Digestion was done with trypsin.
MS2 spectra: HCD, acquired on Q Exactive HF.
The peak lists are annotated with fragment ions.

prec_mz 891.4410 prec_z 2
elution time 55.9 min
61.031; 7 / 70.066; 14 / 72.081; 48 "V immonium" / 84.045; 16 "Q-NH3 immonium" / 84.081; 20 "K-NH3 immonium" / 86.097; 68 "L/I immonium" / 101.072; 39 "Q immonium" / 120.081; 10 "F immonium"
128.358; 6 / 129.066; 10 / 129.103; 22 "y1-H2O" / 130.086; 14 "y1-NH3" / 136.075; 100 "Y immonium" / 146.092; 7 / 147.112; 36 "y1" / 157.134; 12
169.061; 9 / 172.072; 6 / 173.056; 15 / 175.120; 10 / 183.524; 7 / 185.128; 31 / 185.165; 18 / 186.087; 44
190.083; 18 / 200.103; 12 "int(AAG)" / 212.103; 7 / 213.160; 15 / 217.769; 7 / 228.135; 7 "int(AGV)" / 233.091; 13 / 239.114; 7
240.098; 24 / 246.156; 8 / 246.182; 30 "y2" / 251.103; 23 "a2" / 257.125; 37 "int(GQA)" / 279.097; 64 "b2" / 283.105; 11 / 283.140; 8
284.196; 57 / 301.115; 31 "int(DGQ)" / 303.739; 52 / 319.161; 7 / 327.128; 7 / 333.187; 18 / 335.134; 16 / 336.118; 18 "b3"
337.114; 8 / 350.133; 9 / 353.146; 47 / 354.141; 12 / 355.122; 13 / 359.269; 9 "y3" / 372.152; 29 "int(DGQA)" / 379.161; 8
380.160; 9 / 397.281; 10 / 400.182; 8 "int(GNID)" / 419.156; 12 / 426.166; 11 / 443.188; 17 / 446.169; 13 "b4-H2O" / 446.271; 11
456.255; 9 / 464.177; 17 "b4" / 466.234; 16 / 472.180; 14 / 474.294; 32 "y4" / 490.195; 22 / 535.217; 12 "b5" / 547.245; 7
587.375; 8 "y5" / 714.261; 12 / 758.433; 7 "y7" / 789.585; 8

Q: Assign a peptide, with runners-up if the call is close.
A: YDGQAAGVDFGNIDIVK
Conf.: near certain
Another precursor seems to contribute: ALVIVDEGNQNALLSAR, 2+, precursor 891.99. Ions: y1 175.120, b2 185.128, y2 246.156, b3 284.196, y3 333.187, b4 397.281, y4 446.271